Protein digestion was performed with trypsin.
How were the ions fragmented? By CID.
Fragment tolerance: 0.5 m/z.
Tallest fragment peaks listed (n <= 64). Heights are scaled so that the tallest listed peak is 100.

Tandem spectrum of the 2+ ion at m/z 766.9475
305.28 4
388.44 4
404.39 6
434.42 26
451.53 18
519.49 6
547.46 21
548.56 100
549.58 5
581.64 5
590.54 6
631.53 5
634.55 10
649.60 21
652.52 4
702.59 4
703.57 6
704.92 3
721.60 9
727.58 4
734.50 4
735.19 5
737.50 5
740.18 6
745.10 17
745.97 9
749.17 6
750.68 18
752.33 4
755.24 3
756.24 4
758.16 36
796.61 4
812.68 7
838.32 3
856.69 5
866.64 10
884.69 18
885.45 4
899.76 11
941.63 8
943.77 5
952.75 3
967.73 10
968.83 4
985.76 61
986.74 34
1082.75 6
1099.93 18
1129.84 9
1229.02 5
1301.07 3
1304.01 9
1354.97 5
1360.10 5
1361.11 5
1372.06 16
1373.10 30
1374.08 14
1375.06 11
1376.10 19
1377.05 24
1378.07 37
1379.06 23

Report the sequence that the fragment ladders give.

Precursor record: m/z 766.9475 | charge 2+ | neutral mass 1531.880 Da.

For the y series, read from the C-terminus and start from water plus a proton (19.018):
y1 451.53: +432.51 = K(+304.21)
y2 548.56: +97.03 = P
y3 649.60: +101.04 = T
y4 812.68: +163.08 = Y
y5 899.76: +87.08 = S
y6 986.74: +86.98 = S
y7 1099.93: +113.19 = L/I
Mass difference, last y ion to MH+: 432.96 = E with the terminal +304.21

b ladder, read from the N-terminal end, beginning with a proton (1.007):
b1 434.42: +433.41 = E with the terminal +304.21
b2 547.46: +113.04 = L/I
b3 634.55: +87.09 = S
b4 721.60: +87.05 = S
b5 884.69: +163.09 = Y
b6 985.76: +101.07 = T
From the final b ion to the full peptide (MH+, water subtracted): 529.12 = a gap that could be K(+304.21) + P

The match is (tmtpro)-EISSYTPK(tmtpro) (calculated mass 1531.874 Da). The mass differences alone cannot distinguish L from I.

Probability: 0.99
Peaks accounted for: y1 = 451.53; y2 = 548.56; y3 = 649.60; y4 = 812.68; y5 = 899.76; y6 = 986.74; y7 = 1099.93; b1 = 434.42; b2 = 547.46; b3 = 634.55; b4 = 721.60; b5 = 884.69; b6 = 985.76; y3-H2O = 631.53; b4-H2O = 703.57; b5-H2O = 866.64; b6-H2O = 967.73; a2 = 519.49; a5 = 856.69; parent-H2O++ = 758.16; y2 iso1 = 549.58; b6-H2O iso1 = 968.83